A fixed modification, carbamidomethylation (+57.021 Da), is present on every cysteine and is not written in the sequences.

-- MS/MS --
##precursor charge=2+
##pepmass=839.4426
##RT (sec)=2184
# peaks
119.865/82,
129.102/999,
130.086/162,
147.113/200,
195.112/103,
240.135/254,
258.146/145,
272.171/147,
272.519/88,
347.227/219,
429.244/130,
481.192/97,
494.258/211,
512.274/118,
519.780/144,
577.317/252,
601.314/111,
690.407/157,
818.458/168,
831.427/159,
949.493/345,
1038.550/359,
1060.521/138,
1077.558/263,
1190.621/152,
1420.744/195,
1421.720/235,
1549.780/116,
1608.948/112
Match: KETELQMQLTESLK [99%]
Modified residues: none
Calculated mass: 1676.8655 Da
Precursor error: +3.1 ppm
From protein: FK506-binding protein 15 (FKBP15, Q5T1M5)
Protein positions: 665-678
Observed mass: 1676.871 Da
Order not shown by the fragments: T3-L5, T10-E11, S12-L13
Identified fragments: y1-H2O = 129.102, y1-NH3 = 130.086, y1 = 147.113, b2-H2O = 240.135, b2 = 258.146, y3 = 347.227, y5 = 577.317, b5 = 601.314, y6 = 690.407, y7 = 818.458, y8 = 949.493, y9-NH3 = 1060.521, y9 = 1077.558, y12 = 1420.744, y13 = 1549.780

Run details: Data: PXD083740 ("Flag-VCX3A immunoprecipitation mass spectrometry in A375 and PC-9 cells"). The sample was prepared from Homo sapiens. Recorded for this sample: material: nuclear extract; genotype: doxycycline-inducible 3xFlag-VCX3A; extract: anti-Flag immunoprecipitate. Proteins were digested with trypsin. Fragmentation was carried out by HCD, with Q Exactive HF as the instrument.